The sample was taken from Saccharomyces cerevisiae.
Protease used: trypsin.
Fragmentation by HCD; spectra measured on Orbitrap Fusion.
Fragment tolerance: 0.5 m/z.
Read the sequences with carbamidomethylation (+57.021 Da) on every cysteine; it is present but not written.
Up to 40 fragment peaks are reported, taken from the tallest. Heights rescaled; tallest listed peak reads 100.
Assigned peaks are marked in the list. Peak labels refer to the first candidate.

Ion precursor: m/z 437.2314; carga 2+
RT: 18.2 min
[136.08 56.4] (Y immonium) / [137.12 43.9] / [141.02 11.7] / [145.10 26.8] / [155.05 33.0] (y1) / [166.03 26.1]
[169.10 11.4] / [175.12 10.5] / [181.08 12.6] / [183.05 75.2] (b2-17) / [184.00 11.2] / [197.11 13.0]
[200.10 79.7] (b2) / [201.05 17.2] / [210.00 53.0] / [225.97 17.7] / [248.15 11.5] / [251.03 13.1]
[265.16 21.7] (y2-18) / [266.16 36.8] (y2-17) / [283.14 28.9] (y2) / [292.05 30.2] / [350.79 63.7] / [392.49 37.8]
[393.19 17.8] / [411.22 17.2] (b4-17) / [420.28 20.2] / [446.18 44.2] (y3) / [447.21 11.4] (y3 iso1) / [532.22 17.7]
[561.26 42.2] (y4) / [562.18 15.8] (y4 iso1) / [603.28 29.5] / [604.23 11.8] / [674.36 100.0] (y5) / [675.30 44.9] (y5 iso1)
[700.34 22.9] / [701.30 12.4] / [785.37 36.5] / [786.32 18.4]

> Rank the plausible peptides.
1. AQLDYQK[+8.0142] (confidence 0.99)

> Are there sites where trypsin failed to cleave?
None.